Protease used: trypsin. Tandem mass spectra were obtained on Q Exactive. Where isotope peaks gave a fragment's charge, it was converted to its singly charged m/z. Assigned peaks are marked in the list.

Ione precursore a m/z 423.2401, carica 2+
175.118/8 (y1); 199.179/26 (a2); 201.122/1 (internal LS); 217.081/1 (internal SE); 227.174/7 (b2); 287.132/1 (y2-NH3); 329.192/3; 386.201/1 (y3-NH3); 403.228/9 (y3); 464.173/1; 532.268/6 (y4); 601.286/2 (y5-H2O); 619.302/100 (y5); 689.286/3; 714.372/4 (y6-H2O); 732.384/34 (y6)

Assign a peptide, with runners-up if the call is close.
ILSEVER
How sure: probable
Close rivals: IISELDR (unlikely)